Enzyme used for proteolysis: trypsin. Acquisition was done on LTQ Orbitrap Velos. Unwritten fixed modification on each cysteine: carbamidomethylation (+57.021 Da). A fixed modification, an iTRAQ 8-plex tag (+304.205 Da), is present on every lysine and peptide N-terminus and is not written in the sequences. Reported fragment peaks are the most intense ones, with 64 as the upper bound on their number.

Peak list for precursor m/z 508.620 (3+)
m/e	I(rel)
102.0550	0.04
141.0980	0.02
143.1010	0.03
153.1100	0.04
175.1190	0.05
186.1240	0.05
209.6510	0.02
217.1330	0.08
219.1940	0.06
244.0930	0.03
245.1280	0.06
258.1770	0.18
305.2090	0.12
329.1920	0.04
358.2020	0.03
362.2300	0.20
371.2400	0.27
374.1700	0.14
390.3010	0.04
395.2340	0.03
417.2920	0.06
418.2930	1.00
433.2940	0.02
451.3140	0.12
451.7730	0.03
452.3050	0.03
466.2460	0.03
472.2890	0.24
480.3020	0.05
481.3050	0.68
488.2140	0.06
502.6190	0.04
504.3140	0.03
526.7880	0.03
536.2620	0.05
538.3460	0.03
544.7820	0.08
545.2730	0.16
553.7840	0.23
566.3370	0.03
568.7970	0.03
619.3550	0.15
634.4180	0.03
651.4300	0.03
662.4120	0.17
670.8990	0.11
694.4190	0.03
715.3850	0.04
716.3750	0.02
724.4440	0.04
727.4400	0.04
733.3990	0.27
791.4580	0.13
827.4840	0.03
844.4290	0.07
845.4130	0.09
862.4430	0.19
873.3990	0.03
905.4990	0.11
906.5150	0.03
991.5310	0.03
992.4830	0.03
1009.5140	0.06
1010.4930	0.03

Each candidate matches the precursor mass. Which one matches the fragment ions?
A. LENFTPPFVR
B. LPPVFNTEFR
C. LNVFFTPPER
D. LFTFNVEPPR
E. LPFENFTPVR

Answer: E
The b and y ions that match come to 3 for A, 4 for B, 3 for C, 3 for D and 13 for E.

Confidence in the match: near certain
Marked peaks: 175.1190 y_1+ +R, 371.2400 y_3+ +PV, 186.1240 y_3++, 472.2890 y_4+ +T, 619.3550 y_5+ +F, 733.3990 y_6+ +N, 862.4430 y_7+ +E, 1009.5140 y_8+ +F, 553.7840 y_9++ +P, 418.2930 b_1+ +L, 662.4120 b_3+ +PF, 791.4580 b_4+ +E, 905.4990 b_5+ +N, 715.3850 y_6-H2O+, 716.3750 y_6-NH3+, 358.2020 y_6-H2O++, 844.4290 y_7-H2O+, 845.4130 y_7-NH3+, 992.4830 y_8-NH3+, 544.7820 y_9-H2O++, 545.2730 y_9-NH3++, 390.3010 a_1+, 634.4180 a_3+, 502.6190 precursor-H2O+++, 217.1330 internal PF-CO, 244.0930 internal EN, 245.1280 internal PF, 374.1700 internal PFE, 488.2140 internal PFEN, 102.0550 imm E